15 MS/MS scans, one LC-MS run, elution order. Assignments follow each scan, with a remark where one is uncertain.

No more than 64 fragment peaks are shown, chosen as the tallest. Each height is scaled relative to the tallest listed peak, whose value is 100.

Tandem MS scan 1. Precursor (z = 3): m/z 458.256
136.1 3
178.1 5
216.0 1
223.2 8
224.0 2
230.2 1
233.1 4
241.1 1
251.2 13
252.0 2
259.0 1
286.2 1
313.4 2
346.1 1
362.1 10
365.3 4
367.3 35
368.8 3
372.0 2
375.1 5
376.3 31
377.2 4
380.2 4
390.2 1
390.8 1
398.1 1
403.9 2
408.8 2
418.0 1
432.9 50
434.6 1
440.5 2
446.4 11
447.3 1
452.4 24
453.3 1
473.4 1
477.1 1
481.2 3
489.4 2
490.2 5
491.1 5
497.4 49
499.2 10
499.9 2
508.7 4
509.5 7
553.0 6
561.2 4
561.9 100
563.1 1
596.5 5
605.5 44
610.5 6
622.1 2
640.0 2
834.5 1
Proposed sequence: YSEEMK(+229.16)K(+229.16)
Conf.: 99%
Elemental formula: C55[13C]8H103N11[15N]2O18S; Residues the ladder does not order: none
Peak annotations:
- y1, 376.3
- y2++, 367.3
- y3++, 432.9
- y4++, 497.4
- y5++, 561.9
- y5+++, 375.1
- y6++, 605.5
- b2, 251.2
- b3, 380.2
- b6++, 499.2
- y5-H2O++, 553.0
- y6-H2O++, 596.5
- b2-H2O, 233.1
- b3-H2O, 362.1
- a2, 223.2
- p-H2O+++, 452.4
- y1 isotope, 377.2

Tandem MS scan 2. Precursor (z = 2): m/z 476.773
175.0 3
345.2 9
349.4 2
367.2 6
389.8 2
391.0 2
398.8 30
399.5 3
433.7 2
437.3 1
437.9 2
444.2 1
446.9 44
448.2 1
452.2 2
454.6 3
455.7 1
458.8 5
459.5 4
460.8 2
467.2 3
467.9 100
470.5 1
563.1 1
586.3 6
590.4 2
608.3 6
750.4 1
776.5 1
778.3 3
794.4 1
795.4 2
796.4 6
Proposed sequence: (+229.16)-DAGLAVR plus a sodium ion in place of a proton (+21.982 Da), site not determined
Conf.: 90%
Peak annotations:
- y1, 175.0
- y3, 345.2
- y6, 586.3
- b1, 367.2
- b4, 608.3
- b6, 778.3
- a3, 467.2
- p-H2O++, 467.9

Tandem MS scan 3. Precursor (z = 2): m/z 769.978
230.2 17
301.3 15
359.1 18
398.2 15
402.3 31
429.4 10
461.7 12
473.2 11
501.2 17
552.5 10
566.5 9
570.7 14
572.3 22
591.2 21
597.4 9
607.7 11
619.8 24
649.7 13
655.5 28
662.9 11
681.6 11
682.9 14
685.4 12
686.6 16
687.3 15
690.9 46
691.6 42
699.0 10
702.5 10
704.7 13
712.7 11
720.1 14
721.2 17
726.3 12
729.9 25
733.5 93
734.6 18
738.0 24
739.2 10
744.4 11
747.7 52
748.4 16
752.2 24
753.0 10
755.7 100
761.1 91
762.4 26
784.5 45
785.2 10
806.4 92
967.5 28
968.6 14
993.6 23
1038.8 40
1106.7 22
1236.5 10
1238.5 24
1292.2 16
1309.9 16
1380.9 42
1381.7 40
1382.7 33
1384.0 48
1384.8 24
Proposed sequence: (+229.16)-ATVAPDK(+229.16)K(+229.16) + a sodium ion in place of a proton (+21.982 Da) (site open)
Conf.: 90%
Peak annotations:
- y2, 733.5
- y4, 967.5
- y5, 1038.8
- y7, 1238.5
- y7++, 619.8
- b1, 301.3
- b2, 402.3
- b3, 501.2
- b4, 572.3
- b6, 806.4
- a3, 473.2
- p-H2O++, 761.1
- y2 isotope, 734.6
- y4 isotope, 968.6

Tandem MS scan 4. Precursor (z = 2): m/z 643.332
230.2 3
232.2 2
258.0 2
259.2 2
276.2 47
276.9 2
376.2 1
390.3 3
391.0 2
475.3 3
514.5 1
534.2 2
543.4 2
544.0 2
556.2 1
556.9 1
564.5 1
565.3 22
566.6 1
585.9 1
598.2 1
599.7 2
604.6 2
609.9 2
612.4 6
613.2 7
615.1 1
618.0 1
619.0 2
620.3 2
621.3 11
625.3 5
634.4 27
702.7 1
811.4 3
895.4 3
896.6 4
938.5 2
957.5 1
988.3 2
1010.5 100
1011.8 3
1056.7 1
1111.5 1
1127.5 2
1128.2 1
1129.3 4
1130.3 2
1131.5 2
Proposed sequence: (+229.16)-VTNLSEDTR, carrying a sodium ion in place of a proton (+21.982 Da) at an undetermined site
Conf.: 90%
Peak annotations:
- y2, 276.2
- y3, 391.0
- b6, 895.4
- b7, 1010.5
- p-H2O++, 634.4

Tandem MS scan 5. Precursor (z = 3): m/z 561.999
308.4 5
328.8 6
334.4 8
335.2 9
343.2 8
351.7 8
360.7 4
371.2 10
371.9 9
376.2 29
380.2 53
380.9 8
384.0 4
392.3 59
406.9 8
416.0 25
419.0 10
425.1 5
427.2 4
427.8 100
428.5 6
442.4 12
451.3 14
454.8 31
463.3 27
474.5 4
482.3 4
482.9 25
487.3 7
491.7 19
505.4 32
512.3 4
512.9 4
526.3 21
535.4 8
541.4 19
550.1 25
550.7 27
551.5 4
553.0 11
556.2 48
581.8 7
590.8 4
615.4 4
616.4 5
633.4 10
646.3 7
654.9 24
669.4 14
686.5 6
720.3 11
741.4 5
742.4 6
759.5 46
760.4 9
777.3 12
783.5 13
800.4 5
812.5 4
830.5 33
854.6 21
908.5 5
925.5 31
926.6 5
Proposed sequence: unknown

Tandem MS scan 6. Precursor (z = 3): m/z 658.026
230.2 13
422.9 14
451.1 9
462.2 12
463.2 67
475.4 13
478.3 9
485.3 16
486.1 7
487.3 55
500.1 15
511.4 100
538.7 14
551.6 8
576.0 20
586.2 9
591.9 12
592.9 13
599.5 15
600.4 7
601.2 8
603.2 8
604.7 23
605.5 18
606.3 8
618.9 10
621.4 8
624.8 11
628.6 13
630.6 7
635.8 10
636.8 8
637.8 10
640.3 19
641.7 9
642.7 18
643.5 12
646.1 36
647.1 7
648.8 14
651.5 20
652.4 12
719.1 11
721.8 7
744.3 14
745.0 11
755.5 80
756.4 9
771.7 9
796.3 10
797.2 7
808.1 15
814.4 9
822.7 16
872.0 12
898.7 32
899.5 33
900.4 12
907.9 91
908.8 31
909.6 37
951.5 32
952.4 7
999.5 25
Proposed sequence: (+229.16)-EAK(+229.16)PDELMDSK(+229.16) with a sodium ion in place of a proton (+21.982 Da); the site is not settled
Conf.: 85%
Could also be: another sequence or form 15%
Peak annotations:
- y2, 463.2
- y6++, 487.3
- y9++, 771.7
- b5, 999.5
- b5++, 500.1
- b6++, 576.0
- b9++, 755.5

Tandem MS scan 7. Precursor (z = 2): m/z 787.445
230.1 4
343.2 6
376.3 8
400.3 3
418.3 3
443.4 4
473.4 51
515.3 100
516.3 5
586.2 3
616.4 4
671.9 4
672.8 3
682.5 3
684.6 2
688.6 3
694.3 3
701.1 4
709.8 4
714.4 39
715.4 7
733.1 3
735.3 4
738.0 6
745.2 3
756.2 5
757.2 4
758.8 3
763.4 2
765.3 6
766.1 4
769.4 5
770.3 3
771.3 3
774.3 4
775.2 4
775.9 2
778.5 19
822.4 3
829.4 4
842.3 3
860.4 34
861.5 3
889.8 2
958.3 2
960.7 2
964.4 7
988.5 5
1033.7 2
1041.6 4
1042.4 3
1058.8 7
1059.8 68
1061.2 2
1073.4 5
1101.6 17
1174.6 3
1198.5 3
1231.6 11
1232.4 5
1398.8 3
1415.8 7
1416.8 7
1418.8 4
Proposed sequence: (+229.16)-IGN(+0.98)TEDGALPK(+229.16)
Conf.: 99%
Elemental formula: C63[13C]8H118N14[15N]2O23; Residues the ladder does not order: G7-A8
Peak annotations:
- y1, 376.3
- y2, 473.4
- y5, 714.4
- y6, 829.4
- y8, 1059.8
- y9, 1174.6
- y10, 1231.6
- b1, 343.2
- b2, 400.3
- b3, 515.3
- b4, 616.4
- b6, 860.4
- b8, 988.5
- b9, 1101.6
- b10, 1198.5
- y8-H2O, 1041.6
- b6-H2O, 842.3
- p-H2O++, 778.5
- b3 isotope, 516.3
- y5 isotope, 715.4
- b6 isotope, 861.5
- y8-H2O isotope, 1042.4

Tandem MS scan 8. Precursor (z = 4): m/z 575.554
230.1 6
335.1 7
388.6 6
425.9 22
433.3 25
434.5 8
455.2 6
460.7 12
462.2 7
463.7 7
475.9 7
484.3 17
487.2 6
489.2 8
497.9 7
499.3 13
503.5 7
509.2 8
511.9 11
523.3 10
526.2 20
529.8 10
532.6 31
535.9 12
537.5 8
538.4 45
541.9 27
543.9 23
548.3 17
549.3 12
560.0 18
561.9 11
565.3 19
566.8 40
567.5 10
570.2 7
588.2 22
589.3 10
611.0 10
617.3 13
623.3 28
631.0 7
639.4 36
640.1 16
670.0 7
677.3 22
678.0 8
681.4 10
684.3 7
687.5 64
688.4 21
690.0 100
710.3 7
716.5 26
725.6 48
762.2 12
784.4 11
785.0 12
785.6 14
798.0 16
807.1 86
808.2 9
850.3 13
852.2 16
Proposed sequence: unknown

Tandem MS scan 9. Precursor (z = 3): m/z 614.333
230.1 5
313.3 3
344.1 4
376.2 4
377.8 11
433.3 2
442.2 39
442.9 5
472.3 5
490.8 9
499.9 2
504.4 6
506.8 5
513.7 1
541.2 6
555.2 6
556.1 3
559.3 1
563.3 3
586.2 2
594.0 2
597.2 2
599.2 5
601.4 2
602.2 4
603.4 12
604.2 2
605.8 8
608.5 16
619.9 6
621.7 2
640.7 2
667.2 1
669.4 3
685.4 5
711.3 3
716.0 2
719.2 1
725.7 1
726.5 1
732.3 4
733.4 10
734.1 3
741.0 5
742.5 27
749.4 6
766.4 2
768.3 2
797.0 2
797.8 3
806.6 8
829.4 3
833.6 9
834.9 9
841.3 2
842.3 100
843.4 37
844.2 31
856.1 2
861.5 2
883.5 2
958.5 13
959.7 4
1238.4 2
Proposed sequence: no reliable match

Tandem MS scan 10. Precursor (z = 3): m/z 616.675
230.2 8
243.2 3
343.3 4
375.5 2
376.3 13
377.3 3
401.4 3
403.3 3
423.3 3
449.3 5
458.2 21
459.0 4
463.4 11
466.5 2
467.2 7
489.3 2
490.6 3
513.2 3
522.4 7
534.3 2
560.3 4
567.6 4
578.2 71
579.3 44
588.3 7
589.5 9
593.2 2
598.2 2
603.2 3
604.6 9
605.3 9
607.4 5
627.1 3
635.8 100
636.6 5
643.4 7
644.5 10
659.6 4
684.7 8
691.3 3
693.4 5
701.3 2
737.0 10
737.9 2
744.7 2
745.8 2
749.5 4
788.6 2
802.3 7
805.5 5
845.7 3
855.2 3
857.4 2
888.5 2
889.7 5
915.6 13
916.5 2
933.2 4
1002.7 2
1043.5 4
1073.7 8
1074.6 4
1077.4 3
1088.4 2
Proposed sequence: (+229.16)-EIDNTLQNIN(+0.98)SK(+229.16)
Conf.: 99%
Elemental formula: C73[13C]8H136N18[15N]2O28; Residues the ladder does not order: E1-N4
Peak annotations:
- y1, 376.3
- y2, 463.4
- y3, 578.2
- y4, 691.3
- y5, 805.5
- y6++, 467.2
- b4, 701.3
- b5, 802.3
- b6, 915.6
- b6++, 458.2
- b7, 1043.5
- b9++, 635.8
- y3-H2O, 560.3
- y1 isotope, 377.3
- b6 isotope, 916.5

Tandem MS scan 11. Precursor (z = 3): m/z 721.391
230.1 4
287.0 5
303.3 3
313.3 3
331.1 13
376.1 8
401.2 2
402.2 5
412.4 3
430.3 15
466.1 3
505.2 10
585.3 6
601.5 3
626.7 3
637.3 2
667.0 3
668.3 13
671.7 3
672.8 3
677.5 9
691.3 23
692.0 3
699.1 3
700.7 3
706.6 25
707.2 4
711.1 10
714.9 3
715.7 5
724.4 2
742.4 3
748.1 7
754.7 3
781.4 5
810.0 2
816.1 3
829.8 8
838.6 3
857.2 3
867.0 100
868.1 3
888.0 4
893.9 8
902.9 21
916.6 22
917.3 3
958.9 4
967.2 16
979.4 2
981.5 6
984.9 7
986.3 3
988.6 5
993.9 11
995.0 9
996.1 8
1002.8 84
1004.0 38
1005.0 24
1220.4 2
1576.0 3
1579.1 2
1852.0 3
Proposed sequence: not identified

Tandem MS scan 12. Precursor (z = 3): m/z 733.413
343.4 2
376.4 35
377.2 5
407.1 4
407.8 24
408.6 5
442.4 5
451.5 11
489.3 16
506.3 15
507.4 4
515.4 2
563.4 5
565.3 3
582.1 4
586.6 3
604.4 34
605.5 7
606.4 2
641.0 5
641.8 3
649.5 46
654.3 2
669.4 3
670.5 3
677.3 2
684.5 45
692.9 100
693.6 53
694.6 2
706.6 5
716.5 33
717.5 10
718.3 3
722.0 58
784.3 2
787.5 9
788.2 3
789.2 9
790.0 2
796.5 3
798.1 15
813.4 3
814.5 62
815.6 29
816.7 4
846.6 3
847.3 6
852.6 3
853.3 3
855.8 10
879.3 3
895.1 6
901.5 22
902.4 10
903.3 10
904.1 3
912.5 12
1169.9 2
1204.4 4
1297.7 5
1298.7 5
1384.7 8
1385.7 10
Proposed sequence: (+229.16)-LYPIAN(-17.03)GNNQSPIDIK(+229.16)
Conf.: 70%
Could also be: another sequence or form 30%
Peak annotations:
- y1, 376.4
- y2, 489.3
- y3, 604.4
- y4, 717.5
- y5, 814.5
- y5++, 407.8
- y6, 901.5
- y6++, 451.5
- y7++, 515.4
- y11++, 706.6
- b2, 506.3
- b4, 716.5
- b5, 787.5
- b10, 1297.7
- b10++, 649.5
- b11, 1384.7
- b11++, 692.9
- b13++, 798.1
- b14++, 855.8
- b15++, 912.5
- y5-H2O, 796.5
- b13-H2O++, 789.2
- y1 isotope, 377.2
- b2 isotope, 507.4
- y3 isotope, 605.5
- y4 isotope, 718.3
- y5 isotope, 815.6
- y6 isotope, 902.4

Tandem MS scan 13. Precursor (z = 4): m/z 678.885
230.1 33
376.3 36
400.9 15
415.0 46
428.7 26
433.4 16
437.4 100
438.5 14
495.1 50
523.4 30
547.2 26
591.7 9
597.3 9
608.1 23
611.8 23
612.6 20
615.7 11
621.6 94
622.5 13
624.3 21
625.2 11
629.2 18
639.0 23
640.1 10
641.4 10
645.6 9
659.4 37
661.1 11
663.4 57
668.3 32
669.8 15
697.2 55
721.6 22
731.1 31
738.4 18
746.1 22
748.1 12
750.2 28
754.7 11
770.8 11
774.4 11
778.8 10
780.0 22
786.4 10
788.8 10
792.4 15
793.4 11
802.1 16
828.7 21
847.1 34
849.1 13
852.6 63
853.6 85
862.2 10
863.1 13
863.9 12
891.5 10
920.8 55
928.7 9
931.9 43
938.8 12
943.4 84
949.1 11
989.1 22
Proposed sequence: (+229.16)-QLK(+229.16)PPAELYPEDINTFK(+229.16) with a sodium ion in place of a proton (+21.982 Da) (unlocalised)
Conf.: 90%
Peak annotations:
- y1, 376.3
- y2, 523.4
- y3, 624.3
- y4, 738.4
- y6++, 495.1
- y8++, 608.1
- y10++, 746.1
- y14++, 943.4
- b3, 828.7
- b3++, 415.0
- b8++, 668.3
- b9++, 750.2
- b11++, 863.1
- b12++, 931.9
- y3 isotope, 625.2

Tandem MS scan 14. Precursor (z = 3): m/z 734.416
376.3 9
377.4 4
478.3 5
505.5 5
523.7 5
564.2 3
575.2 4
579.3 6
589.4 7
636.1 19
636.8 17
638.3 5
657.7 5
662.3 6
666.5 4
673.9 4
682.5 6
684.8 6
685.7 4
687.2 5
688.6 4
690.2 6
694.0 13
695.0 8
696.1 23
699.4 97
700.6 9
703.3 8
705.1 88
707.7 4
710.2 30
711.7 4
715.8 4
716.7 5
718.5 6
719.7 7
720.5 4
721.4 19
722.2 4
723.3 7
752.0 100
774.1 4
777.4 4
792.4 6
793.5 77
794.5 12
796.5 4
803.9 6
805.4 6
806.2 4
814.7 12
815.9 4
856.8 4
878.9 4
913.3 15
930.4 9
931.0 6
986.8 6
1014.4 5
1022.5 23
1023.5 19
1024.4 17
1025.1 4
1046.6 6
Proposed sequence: no reliable match

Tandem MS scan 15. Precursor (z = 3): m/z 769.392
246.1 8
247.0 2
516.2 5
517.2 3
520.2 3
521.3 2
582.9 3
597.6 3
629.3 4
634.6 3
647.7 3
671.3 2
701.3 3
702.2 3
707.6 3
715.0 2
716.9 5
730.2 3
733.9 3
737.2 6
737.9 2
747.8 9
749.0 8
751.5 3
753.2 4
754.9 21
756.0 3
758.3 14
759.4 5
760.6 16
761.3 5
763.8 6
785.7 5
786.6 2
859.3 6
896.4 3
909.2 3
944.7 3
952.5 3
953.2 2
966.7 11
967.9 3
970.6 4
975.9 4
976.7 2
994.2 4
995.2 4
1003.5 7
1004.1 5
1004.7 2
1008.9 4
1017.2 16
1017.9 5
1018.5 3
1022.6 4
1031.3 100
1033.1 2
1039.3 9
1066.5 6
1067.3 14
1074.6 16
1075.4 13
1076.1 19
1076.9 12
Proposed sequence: no reliable match

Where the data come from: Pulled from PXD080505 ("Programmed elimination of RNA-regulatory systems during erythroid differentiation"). Species in the dataset: Homo sapiens and Mus musculus. Sorted reticulocytes lysed in urea, reduced/alkylated, chloroform-methanol precipitated, Trypsin/LysC digested, TMT labeled, pooled, basic pH reversed-phase fractionated (12 fractions), nanoLC on Accucore C18, Orbitrap Lumos/Ascend with FAIMS in SPS-MS3 mode. Digestion enzyme: trypsin. Peptides were fragmented with CID. Expect fragment mass errors of up to 0.5 m/z.